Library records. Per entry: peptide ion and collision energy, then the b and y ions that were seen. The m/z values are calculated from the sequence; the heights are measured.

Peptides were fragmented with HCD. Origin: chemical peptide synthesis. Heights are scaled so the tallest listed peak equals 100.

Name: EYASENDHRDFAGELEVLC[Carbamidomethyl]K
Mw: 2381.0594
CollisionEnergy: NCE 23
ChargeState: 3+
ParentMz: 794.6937
mass_to_charge: [147.11, 293.11, 307.14, 364.15, 420.23, 519.30, 551.73, 609.24, 648.34, 682.78, 718.30, 787.39, 811.33, 844.91, 867.87, 901.93, 932.39, 947.49, 966.45, 981.93, 1009.97, 1018.52, 1038.47, 1045.48, 1118.48, 1165.59]
abundance: [16, 25, 27, 6, 8, 9, 6, 15, 9, 15, 29, 51, 17, 8, 9, 33, 28, 29, 9, 30, 60, 8, 20, 100, 17, 7]
ion: ["y1", "b2", "y2", "b3", "y3", "y4", "b9²⁺", "b10²⁺", "y5", "b11²⁺", "b12²⁺", "y13²⁺", "b14²⁺", "y14²⁺", "b15²⁺", "y15²⁺", "b16²⁺", "y8", "y16²⁺", "b17²⁺", "y17²⁺", "y9", "b18²⁺", "y18²⁺", "b19²⁺", "y10"]

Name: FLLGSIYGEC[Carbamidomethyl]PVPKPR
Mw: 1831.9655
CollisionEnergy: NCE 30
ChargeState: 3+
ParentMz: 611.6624
mass_to_charge: [175.12, 261.16, 272.17, 427.24, 497.32, 520.27, 601.80, 658.34, 693.44, 701.86, 730.37, 786.91, 843.46, 853.47, 1039.54, 1202.60]
abundance: [14, 100, 23, 18, 54, 23, 74, 31, 46, 26, 90, 86, 17, 19, 39, 23]
ion: ["y1", "b2", "y2", "y7²⁺", "y4", "y9²⁺", "y10²⁺", "y11²⁺", "y6", "y12²⁺", "y13²⁺", "y14²⁺", "y15²⁺", "y7", "y9", "y10"]

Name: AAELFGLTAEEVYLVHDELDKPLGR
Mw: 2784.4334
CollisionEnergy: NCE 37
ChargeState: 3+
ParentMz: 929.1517
mass_to_charge: [143.08, 175.12, 232.14, 272.12, 343.20, 345.22, 385.21, 442.28, 521.78, 532.28, 570.37, 589.30, 590.31, 639.84, 685.40, 696.39, 702.38, 777.92, 798.48, 803.43, 827.45, 891.97, 927.53, 956.49, 992.01, 1042.54, 1042.55, 1099.08, 1127.59, 1179.61, 1201.12, 1278.68, 1391.76, 1554.83, 1653.90, 1782.94, 1911.98]
abundance: [65, 6, 5, 79, 2, 2, 12, 37, 1, 2, 100, 4, 15, 6, 8, 5, 1, 8, 10, 1, 4, 3, 25, 3, 7, 29, 29, 2, 5, 55, 2, 30, 19, 21, 6, 4, 2]
ion: ["b2", "y1", "y2", "b3", "y6²⁺", "y3", "b4", "y4", "y9²⁺", "b5", "y5", "b6", "y10²⁺", "y11²⁺", "y6", "y12²⁺", "b7", "y13²⁺", "y7", "b8", "y14²⁺", "y15²⁺", "y8", "y16²⁺", "y17²⁺", "y18²⁺", "y9", "y19²⁺", "y20²⁺", "y10", "y21²⁺", "y11", "y12", "y13", "y14", "y15", "y16"]

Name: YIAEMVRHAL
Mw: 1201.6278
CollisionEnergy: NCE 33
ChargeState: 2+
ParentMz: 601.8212
mass_to_charge: [132.10, 203.14, 277.15, 340.20, 348.19, 363.71, 428.23, 432.23, 463.75, 477.23, 496.30, 500.76, 520.29, 536.27, 595.37, 608.27, 707.34, 726.41, 855.45, 863.44, 926.49, 1000.50, 1039.57, 1071.54]
abundance: [3, 1, 19, 4, 6, 1, 1, 1, 8, 1, 6, 2, 4, 3, 8, 1, 1, 18, 21, 5, 100, 2, 6, 1]
ion: ["y1", "y2", "b2", "y3", "b3", "y6²⁺", "y7²⁺", "b7²⁺", "y8²⁺", "b4", "y4", "b8²⁺", "y9²⁺", "b9²⁺", "y5", "b5", "b6", "y6", "y7", "b7", "y8", "b8", "y9", "b9"]

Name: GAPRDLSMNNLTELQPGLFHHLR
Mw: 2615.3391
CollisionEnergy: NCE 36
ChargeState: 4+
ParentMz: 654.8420
mass_to_charge: [129.07, 175.12, 226.12, 281.66, 288.20, 355.20, 425.26, 471.73, 488.78, 497.25, 528.75, 562.32, 585.29, 609.35, 610.33, 673.87, 697.36, 700.34, 709.39, 724.39, 822.47, 828.40, 879.49, 942.45, 976.55, 1056.49, 1104.61, 1217.69]
abundance: [6, 13, 5, 4, 9, 4, 15, 2, 38, 5, 7, 14, 2, 3, 10, 3, 18, 7, 15, 6, 3, 15, 11, 24, 100, 19, 8, 4]
ion: ["b2", "y1", "b3", "y4²⁺", "y2", "y5²⁺", "y3", "b9²⁺", "y8²⁺", "b5", "b10²⁺", "y4", "b11²⁺", "y10²⁺", "b6", "y11²⁺", "b7", "b13²⁺", "y5", "y12²⁺", "y6", "b8", "y7", "b9", "y8", "b10", "y9", "y10"]